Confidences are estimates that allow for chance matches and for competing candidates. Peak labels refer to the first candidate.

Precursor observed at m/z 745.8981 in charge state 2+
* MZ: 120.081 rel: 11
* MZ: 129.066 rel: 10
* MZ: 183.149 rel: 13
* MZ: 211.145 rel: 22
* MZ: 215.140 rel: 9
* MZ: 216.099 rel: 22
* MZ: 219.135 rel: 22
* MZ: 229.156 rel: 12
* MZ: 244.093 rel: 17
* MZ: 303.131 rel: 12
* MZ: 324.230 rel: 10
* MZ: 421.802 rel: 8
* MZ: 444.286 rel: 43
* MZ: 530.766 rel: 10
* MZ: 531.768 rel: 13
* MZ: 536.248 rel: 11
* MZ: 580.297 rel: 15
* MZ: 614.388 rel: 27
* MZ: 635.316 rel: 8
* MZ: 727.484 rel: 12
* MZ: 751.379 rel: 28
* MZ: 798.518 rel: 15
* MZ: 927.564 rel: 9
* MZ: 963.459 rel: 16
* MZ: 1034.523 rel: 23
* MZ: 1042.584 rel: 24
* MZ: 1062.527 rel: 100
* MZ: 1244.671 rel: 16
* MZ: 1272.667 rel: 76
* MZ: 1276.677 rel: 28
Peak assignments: 129.07 b2, 183.15 int PL-CO, 211.15 int PL, 216.10 a3, 219.14 y2, 244.09 b3, 324.23 int PLI, 531.77 b11 2+, 580.30 b12 2+, 751.38 b8, 963.46 b10, 1062.53 b11, 1244.67 a13, 1272.67 b13
Proposed peptide: AGDALVSHPDVPLIS - almost certain, 99%
Modifications: none; Formula: C66H107N17O22; Precursor error: +2.7 ppm; Backbone bonds with an ion: 7 of 14; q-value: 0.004; Organism: Danio rerio; Cleavage: one end was not made by the enzyme; Residues whose order the peaks leave open: A1-G2, A4-H8, P9-D10, I14-S15

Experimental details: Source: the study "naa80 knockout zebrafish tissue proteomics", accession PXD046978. Sample from Danio rerio. Recorded for this sample: material: gut; genotype: wild type. The enzyme used for digestion was trypsin. The measurements used Orbitrap Exploris 480 as the mass spectrometer and HCD for fragmentation.